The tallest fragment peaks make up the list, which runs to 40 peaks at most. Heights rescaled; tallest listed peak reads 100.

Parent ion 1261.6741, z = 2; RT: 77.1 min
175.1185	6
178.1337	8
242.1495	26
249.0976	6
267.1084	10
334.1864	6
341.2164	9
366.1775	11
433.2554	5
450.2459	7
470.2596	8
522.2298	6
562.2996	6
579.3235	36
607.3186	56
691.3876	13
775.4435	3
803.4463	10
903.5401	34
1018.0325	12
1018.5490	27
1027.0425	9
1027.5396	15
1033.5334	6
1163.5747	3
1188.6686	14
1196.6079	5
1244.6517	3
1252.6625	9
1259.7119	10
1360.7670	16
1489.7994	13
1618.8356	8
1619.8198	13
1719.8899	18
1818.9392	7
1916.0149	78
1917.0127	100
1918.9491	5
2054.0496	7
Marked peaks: 175.1185 [y1] | 450.2459 [y3] | 691.3876 [y5] | 903.5401 [y7] | 1188.6686 [y10] | 1259.7119 [y11] | 1360.7670 [y12] | 1489.7994 [y13] | 1618.8356 [y14] | 1719.8899 [y15] | 1818.9392 [y16] | 1916.0149 [y17] | 1027.0425 [y18^2+] | 242.1495 [b2] | 341.2164 [b3] | 470.2596 [b4] | 607.3186 [b5] | 803.4463 [b7] | 1033.5334 [b9] | 1018.0325 [y18-H2O^2+] | 1196.6079 [y21-NH3^2+] | 579.3235 [a5] | 775.4435 [a7] | 1252.6625 [prec-H2O^2+] | 249.0976 [int. EH-H2O] | 267.1084 [int. EH] | 334.1864 [int. HPV] | 366.1775 [int. VEH] | 1018.5490 [y18-H2O^2+ isotope] | 1027.5396 [y18^2+ isotope] | 1619.8198 [y14 isotope] | 1917.0127 [y17 isotope]
Possible identities:
1. LQVEHPVTEETAGIDLVLQQFR 0.90
Molecular formula: C112H180N30O36 | Monoisotopic mass: 2521.3177 Da | Error: +6.3 ppm | Intensity explained: 93% | Bond coverage: 15 of 21 | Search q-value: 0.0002 | Taxon: Mycobacterium tuberculosis | Neutral mass: 2521.334 Da | Order not fixed by the main ion series: L1-Q2, G13-D15, L16-V17, L18-Q19, Q20-F21

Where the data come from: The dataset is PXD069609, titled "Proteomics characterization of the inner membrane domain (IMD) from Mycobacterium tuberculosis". The biological material was derived from Mycobacterium tuberculosis TBR27. Membrane domains of Mycobacterium tuberculosis were separated by sucrose density gradient into the inner membrane domain (IMD) and the conventional plasma membrane-cell wall fraction (PM-CW). Proteomes were compared in biological triplicates. A separate IP experiment used PyrD-HA to purify IMD vesicles, with wild-type as negative control. Sample details: material: inner membrane domain fraction; medium: Middlebrook 7H9 with OADC. Digestion protease: trypsin. What were the spectra measured on? Q Exactive.